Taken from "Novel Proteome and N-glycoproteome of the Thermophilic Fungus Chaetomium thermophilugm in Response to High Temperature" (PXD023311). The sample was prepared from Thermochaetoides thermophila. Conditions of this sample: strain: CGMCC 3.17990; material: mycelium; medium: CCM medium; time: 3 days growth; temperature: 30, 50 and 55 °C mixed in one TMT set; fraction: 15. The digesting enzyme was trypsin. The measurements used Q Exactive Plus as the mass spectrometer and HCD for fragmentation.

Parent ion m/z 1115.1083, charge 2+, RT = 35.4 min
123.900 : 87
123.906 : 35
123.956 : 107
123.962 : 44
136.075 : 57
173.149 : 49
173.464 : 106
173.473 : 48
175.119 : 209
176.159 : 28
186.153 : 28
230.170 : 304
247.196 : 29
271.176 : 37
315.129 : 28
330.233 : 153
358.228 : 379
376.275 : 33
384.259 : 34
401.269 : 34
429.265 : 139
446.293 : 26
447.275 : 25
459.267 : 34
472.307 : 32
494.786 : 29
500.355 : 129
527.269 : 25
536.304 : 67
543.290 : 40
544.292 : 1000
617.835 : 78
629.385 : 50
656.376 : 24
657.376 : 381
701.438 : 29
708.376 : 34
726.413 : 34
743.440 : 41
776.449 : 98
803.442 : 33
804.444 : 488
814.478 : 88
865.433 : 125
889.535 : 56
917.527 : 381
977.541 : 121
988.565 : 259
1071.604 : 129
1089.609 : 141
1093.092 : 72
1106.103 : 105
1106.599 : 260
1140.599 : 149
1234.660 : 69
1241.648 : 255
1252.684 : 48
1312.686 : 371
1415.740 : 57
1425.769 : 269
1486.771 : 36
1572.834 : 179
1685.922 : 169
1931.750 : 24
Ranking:
1. [TMT6plex]-QADLFLATYYANEVLLR (99%)
Elemental formula: C101[13C]4H162N23[15N]O29
Calculated monoisotopic mass: 2228.2044 Da
Mass error: -1.1 ppm
Intensity explained: 84%
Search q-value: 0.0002
Protein match: Putative curved DNA-binding protein (CTHT_0023380, G0S4S7)
Protein's organism: Chaetomium thermophilum
Residues the ladder does not order: N12-E13, V14-L16
Marked peaks:
123.900 : 87 [?]
123.906 : 35 [?]
123.956 : 107 [?]
123.962 : 44 [?]
136.075 : 57 [imm. Y]
173.149 : 49 [?]
173.464 : 106 [?]
173.473 : 48 [?]
175.119 : 209 [y1]
176.159 : 28 [?]
186.153 : 28 [?]
230.170 : 304 [cleaved tag]
247.196 : 29 [?]
271.176 : 37 [y2-NH3]
315.129 : 28 [internal ANE]
330.233 : 153 [a1]
358.228 : 379 [b1]
376.275 : 33 [?]
384.259 : 34 [y3-NH3]
401.269 : 34 [a2]
429.265 : 139 [b2]
446.293 : 26 [?]
447.275 : 25 [?]
459.267 : 34 [?]
472.307 : 32 [?]
494.786 : 29 [?]
500.355 : 129 [y4]
527.269 : 25 [b3-NH3]
536.304 : 67 [?]
543.290 : 40 [?]
544.292 : 1000 [b3]
617.835 : 78 [?]
629.385 : 50 [a4]
656.376 : 24 [?]
657.376 : 381 [b4]
701.438 : 29 [?]
708.376 : 34 [?]
726.413 : 34 [y6-NH3]
743.440 : 41 [y6]
776.449 : 98 [a5]
803.442 : 33 [?]
804.444 : 488 [b5]
814.478 : 88 [y7]
865.433 : 125 [?]
889.535 : 56 [a6]
917.527 : 381 [b6]
977.541 : 121 [y8]
988.565 : 259 [b7]
1071.604 : 129 [b8-H2O]
1089.609 : 141 [b8]
1093.092 : 72 [?]
1106.103 : 105 [precursor-H2O²⁺]
1106.599 : 260 [precursor-NH3²⁺]
1140.599 : 149 [y9]
1234.660 : 69 [b9-H2O]
1241.648 : 255 [y10]
1252.684 : 48 [b9]
1312.686 : 371 [y11]
1415.740 : 57 [b10]
1425.769 : 269 [y12]
1486.771 : 36 [b11]
1572.834 : 179 [y13]
1685.922 : 169 [y14]
1931.750 : 24 [?]